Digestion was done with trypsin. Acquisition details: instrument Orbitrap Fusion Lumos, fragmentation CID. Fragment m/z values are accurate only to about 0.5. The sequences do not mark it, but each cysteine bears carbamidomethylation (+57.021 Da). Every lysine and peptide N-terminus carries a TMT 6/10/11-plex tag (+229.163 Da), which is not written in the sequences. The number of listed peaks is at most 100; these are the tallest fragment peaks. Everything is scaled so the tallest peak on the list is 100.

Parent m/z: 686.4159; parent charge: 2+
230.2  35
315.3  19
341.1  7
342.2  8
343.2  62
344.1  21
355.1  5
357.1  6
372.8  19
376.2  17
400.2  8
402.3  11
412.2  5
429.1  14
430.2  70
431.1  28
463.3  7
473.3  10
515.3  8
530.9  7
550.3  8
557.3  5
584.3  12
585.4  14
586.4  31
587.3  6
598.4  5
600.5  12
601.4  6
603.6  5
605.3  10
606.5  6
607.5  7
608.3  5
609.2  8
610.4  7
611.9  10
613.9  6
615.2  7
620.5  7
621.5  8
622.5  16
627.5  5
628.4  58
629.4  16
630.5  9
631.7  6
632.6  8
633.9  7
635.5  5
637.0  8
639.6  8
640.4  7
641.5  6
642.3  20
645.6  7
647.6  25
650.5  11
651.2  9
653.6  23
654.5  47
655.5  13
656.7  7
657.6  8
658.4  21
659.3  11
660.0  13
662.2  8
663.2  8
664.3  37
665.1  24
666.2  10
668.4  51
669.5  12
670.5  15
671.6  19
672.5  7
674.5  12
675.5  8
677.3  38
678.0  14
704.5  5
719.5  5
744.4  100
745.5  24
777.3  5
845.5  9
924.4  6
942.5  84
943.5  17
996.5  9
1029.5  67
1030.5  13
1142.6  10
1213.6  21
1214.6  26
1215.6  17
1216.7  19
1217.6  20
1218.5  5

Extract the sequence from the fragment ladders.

The precursor sits at m/z 686.4159 with charge 2+, so the neutral mass is 1370.817 Da.

y ladder as read from the C-terminus, with water plus a proton (19.018) as the base:
y1 376.2: +357.2 = K(+229.16)
y2 463.3: +87.1 = S
y3 550.3: +87.0 = S
y5 744.4: +194.1 = a gap, perhaps G + H, or P + P
y6 845.5: +101.1 = T
y7 942.5: +97.0 = P
y8 1029.5: +87.0 = S
From the last y ion up to MH+: 342.3 = L/I with the terminal +229.16

b ions: N-terminus first, starting mass one proton (1.007):
b1 343.2: +342.2 = L/I with the terminal +229.16
b2 430.2: +87.0 = S
b4 628.4: +198.2 = a gap, perhaps P + T, or V + V
b? 996.5: +368.1 = a gap, not read here
MH+ minus water minus the last b ion: 357.3 = K(+229.16)

Partial sequence: LSPT[194.1]SSK. L = Leu or Ile.

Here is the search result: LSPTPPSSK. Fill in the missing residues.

PP weighs 194.106, for the gap of 194.1.
Total: 1370.818 Da calculated, 1370.817 Da from the precursor.

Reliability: 99%
Peak labels:
a1 315.3
b1 343.2
y5 2+ 372.8
y1 376.2
a2 402.3
b2-H2O 412.2
b2 430.2
b2 isotope 431.1
y2 463.3
y8 2+ 515.3
y3 550.3
b4 628.4
parent-H2O 2+ 677.3
y5 744.4
y5 isotope 745.5
y6 845.5
y7-H2O 924.4
y7 942.5
y7 isotope 943.5
b8 996.5
y8 1029.5
y8 isotope 1030.5